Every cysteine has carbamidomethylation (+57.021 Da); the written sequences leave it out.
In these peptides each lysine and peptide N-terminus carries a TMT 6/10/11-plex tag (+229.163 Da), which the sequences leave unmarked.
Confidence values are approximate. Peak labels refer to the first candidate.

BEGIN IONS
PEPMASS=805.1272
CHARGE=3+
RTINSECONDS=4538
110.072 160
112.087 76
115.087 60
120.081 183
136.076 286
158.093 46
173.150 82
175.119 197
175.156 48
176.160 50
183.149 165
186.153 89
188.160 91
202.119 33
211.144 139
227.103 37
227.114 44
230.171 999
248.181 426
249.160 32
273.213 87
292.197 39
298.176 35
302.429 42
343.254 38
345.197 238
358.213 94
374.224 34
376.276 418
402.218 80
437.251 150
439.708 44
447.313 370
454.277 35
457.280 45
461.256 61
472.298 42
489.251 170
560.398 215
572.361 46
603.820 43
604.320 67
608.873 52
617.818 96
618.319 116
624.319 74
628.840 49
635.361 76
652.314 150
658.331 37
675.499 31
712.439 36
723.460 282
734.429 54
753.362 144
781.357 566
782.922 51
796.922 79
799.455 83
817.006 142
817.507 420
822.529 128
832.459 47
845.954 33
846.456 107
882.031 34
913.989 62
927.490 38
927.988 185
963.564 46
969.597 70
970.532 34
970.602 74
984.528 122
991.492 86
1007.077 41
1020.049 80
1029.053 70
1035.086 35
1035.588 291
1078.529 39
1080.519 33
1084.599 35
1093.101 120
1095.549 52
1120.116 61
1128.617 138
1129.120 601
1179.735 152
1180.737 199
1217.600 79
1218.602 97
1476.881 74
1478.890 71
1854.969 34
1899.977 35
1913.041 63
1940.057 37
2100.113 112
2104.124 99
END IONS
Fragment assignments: 376.276 -> y1, 447.313 -> y2, 560.398 -> y3, 723.460 -> y4, 822.529 -> y5, 969.597 -> y6, 1179.735 -> y8, 817.006 -> y12²⁺, 1035.086 -> y16²⁺, 345.197 -> b1, 402.218 -> b2, 489.251 -> b3, 652.314 -> b4, 781.357 -> b5, 991.492 -> b7, 1078.529 -> b8, 617.818 -> b9²⁺, 845.954 -> b13²⁺, 927.490 -> b14²⁺, 1217.600 -> b9-NH3, 374.224 -> a2, 461.256 -> a3, 624.319 -> a4, 753.362 -> a5, 799.455 -> prec-NH3³⁺, 298.176 -> internal PLS, 358.213 -> internal PLF, 454.277 -> internal PLSR, 457.280 -> internal PLFV, 112.087 -> immonium R-NH3, 120.081 -> immonium F, 136.076 -> immonium Y, 230.171 -> whole tag, 618.319 -> b9²⁺+i, 970.602 -> y6+i, 1180.737 -> y8+i, 1218.602 -> b9-NH3+i
Suggested sequence: DGSYEPLSRPLFVYIAK 99%
Mods: only the fixed ones | Theoretical neutral mass: 2412.3459 Da | Precursor mass error: +5.8 ppm | Share of listed intensity explained: 51% | Bond coverage: 14 of 16 | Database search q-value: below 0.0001 | Species: Synechococcus elongatus

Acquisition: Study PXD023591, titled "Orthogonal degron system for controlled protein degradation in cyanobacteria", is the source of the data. Derived from Synechococcus elongatus PCC 7942 = FACHB-805. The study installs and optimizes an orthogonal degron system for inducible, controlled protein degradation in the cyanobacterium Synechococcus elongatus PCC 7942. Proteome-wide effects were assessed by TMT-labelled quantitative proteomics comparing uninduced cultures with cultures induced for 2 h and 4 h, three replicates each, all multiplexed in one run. Recorded for this sample: strain: PCC 7942; method: TMT labelling, nanoLC-MS/MS Q Exactive HF-X, HCD DDA; mixed conditions: uninduced, 2 h induced, 4 h induced degron system (3 replicates each). Digestion protease: trypsin.